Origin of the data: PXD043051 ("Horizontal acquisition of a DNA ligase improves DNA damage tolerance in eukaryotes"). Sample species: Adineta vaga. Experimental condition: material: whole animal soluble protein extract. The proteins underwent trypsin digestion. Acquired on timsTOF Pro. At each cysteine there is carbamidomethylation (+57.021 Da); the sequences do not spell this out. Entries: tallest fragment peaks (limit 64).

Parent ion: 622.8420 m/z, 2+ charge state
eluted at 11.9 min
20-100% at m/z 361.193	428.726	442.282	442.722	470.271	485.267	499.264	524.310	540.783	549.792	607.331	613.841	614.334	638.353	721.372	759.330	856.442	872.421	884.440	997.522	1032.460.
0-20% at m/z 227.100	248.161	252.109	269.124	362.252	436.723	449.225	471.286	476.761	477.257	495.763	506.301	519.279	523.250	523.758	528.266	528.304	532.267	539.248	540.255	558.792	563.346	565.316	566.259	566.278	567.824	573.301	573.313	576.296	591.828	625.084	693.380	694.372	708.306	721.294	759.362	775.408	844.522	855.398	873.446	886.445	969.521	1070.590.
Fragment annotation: 248.16 = y2 | 252.11 = HN internal | 269.12 = b2-17 | 361.19 = b6^2 | 442.72 = b7^2 | 470.27 = b4 | 499.26 = b8^2 | 506.30 = y4-18 | 524.31 = y4 | 540.78 = b9-18^2 | 549.79 = b9^2 | 607.33 = b5 | 613.84 = precursor-18^2 | 614.33 = precursor-17^2 | 638.35 = y5 | 693.38 = a6 | 721.37 = b6 | 775.41 = y6 | 856.44 = a7 | 884.44 = b7 | 969.52 = a8 | 997.52 = b8
First choice: REAIHNYLTK
Assignment confidence: high
Modifications: none
Elemental formula: C55H89N17O16
Precursor mass error: +1.7 ppm
Explained intensity: 66%
Neutral mass: 1243.669 Da